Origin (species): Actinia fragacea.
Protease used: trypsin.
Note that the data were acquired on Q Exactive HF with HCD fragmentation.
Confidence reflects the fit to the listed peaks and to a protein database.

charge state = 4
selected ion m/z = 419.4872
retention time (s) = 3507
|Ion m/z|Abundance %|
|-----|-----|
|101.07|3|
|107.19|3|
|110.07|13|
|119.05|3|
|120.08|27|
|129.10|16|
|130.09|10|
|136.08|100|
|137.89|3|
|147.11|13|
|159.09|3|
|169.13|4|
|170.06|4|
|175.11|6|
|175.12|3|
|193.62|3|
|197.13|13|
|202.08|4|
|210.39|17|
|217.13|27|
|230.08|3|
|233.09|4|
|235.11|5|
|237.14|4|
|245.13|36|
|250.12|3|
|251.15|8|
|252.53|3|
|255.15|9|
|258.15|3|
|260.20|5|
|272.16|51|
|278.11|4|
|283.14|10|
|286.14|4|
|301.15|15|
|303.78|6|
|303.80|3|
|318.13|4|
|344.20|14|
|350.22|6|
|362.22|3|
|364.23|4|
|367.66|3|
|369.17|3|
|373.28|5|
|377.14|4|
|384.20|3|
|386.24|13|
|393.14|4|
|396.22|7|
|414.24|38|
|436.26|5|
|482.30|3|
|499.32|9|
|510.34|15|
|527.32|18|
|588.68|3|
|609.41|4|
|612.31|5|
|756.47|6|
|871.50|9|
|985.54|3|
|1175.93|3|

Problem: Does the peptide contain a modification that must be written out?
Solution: None.

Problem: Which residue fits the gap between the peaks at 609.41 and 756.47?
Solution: The gap is 147.06, which matches phenylalanine (F), residue mass 147.07.

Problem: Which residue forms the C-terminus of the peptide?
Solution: Lysine, i.e. K.

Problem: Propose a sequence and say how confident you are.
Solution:
1. KGDILYNDFVHLIK - 99%

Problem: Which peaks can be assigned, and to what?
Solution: 110.07 is Imm-H; 120.08 is Imm-F; 129.10 is y(1)-H2O; 130.09 is y(1)-NH3; 136.08 is Imm-Y; 147.11 is y(1); 202.08 is int(ND-CO); 230.08 is int(ND); 237.14 is int(VH); 250.12 is int(YN-CO); 251.15 is int(HL); 260.20 is y(2); 278.11 is int(YN); 283.14 is b(3)-H2O; 286.14 is int(GDI); 301.15 is b(3); 350.22 is int(VHL); 364.23 is int(HLI); 373.28 is y(3); 377.14 is int(NDF); 384.20 is int(FVH); 386.24 is a(4); 393.14 is int(YND); 396.22 is b(4)-H2O; 414.24 is b(4); 436.26 is y(7)++; 499.32 is a(5); 510.34 is y(4); 527.32 is b(5); 609.41 is y(5); 756.47 is y(6); 871.50 is y(7); 985.54 is y(8)